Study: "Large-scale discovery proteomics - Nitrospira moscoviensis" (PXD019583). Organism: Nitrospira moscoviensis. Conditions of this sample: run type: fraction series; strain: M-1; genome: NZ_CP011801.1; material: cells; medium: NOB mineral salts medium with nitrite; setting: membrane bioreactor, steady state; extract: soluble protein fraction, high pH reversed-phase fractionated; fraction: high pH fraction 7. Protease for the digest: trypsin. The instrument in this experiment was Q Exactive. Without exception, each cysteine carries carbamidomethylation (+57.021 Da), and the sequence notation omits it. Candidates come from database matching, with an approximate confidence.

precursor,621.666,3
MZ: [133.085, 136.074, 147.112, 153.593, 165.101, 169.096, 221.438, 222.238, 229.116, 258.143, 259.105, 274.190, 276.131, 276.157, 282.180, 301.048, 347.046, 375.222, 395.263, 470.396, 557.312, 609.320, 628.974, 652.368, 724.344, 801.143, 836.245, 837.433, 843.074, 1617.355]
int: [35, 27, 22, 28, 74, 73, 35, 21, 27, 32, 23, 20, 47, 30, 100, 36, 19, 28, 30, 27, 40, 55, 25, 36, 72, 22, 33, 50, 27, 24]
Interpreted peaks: 147.112 is y1; 258.143 is y2-18; 259.105 is b2-17; 276.131 is b2; 276.157 is y2; 282.180 is internal PAL; 375.222 is y3; 395.263 is internal PALL; 557.312 is b5; 609.320 is y5; 724.344 is y6; 837.433 is y7
Rank 1: FQPALLQEVIDSFVEK
Match confidence: 0.99
Modified residues: none | Bond coverage: 8 of 15 | Protein's organism: Nitrospira moscoviensis | Observed mass: 1861.976 Da | Residues whose order the peaks leave open: F1-Q2, P3-L5, L6-V9, S12-F13